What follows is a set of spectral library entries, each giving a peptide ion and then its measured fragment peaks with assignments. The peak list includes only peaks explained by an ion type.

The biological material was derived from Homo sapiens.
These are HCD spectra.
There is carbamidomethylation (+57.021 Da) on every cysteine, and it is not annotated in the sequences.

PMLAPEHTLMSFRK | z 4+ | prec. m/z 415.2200
(537.318, 100%) y4
(623.327, 98%) y10++
(217.138, 96%) int ML-CO
(201.107, 80%) a2
(668.358, 70%) y5
(658.846, 67%) y11++
(510.279, 57%) b5
(110.072, 55%) imm H
(229.102, 54%) b2
(882.491, 49%) y7
(501.274, 45%) y8-H2O++
(413.224, 44%) b4
(781.444, 37%) y6
(614.322, 37%) y10-H2O++
(157.134, 36%) int LA-CO
(342.186, 31%) b3
(245.133, 29%) int ML
(650.341, 26%) y5-H2O
(450.284, 26%) y3
(439.218, 24%) b8++
(649.841, 22%) y11-H2O++
(430.212, 21%) b8-H2O++
(185.130, 17%) int LA
(565.796, 16%) y9-H2O++
(364.164, 16%) int PEH
(1019.551, 15%) y8
(227.104, 15%) int PE
(267.110, 15%) int EH
(574.801, 14%) y9++
(239.115, 14%) int HT
(388.694, 13%) b7++
(465.211, 12%) int PEHT
(520.292, 11%) y4-NH3
(715.389, 11%) y12++
(303.216, 11%) y2
(120.082, 11%) imm F
(340.522, 11%) y8+++
(441.749, 11%) y7++
(316.170, 10%) int MLA
(199.109, 9%) int PE-CO
(269.162, 9%) y4++
(639.321, 8%) b6
(486.755, 8%) b9-H2O++
(249.100, 8%) int EH-H2O
(1148.598, 8%) y9
Assignment confidence: 90%

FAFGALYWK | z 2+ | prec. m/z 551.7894
(120.081, 100%) imm F
(191.118, 51%) a2
(884.466, 47%) y7
(737.397, 34%) y6
(219.113, 29%) b2
(333.191, 20%) y2
(496.255, 15%) y3
(955.504, 14%) y8
(680.375, 9%) y5
(276.134, 8%) int AFG
(609.340, 7%) y4
(205.097, 5%) int FG
(242.149, 4%) int GAL
(147.112, 3%) y1
(350.149, 3%) int YW
(442.735, 3%) y7++
(389.217, 3%) int FGAL
(136.076, 3%) imm Y
(322.154, 3%) int YW-CO
(405.213, 2%) int GALY
(130.086, 2%) y1-NH3
(316.164, 2%) y2-NH3
(159.092, 2%) imm W
(347.170, 1%) int AFGA
(315.181, 1%) y2-H2O
(177.102, 1%) int FG-CO
Assignment confidence: 99%

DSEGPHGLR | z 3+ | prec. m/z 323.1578
(345.225, 100%) y3
(374.199, 46%) y7-H2O++
(175.072, 45%) a2
(318.683, 40%) y6++
(482.285, 36%) y4
(175.119, 36%) y1
(241.646, 22%) y4++
(110.072, 17%) imm H
(203.066, 14%) b2
(636.358, 13%) y6
(290.172, 10%) y5++
(579.339, 10%) y5
(426.720, 9%) y8++
(185.056, 8%) b2-H2O
(158.093, 7%) y1-NH3
(288.203, 7%) y2
(199.072, 7%) int SE-H2O
(189.087, 6%) int SE-CO
(383.204, 6%) y7++
(217.083, 5%) int SE
(127.087, 5%) int GP-CO
(155.082, 4%) int GP
(235.119, 4%) int PH
(314.099, 4%) b3-H2O
(292.141, 3%) int GPH
(207.124, 3%) int PH-CO
Assignment confidence: 99%

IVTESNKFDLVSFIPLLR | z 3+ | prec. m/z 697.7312
(498.339, 100%) y4
(845.521, 75%) y7
(185.165, 46%) a2
(940.520, 45%) y16++ isotope
(940.016, 34%) y16++
(213.159, 33%) b2
(758.492, 26%) y6
(611.423, 26%) y5
(1147.585, 23%) b10
(1034.516, 22%) b9
(658.345, 17%) b12-H2O++
(120.081, 14%) imm F
(944.592, 12%) y8
(667.352, 10%) b12++
(623.835, 10%) b11++
(574.804, 9%) b10++ isotope
(574.300, 9%) b10++
(235.107, 8%) int SF
(314.205, 8%) b3
(517.757, 8%) b9++
(1246.654, 8%) b11
(732.378, 5%) b13-NH3++
(692.059, 4%) p-NH3+++
(931.517, 4%) y16-NH3++
(249.673, 3%) y4++
(175.119, 3%) y1
(1315.675, 3%) b12-H2O
(207.112, 3%) int SF-CO
(348.191, 2%) int SFI
(423.259, 2%) y7++
(201.123, 2%) int VT
(187.108, 2%) int VS
(306.216, 2%) y5++
Assignment confidence: 99%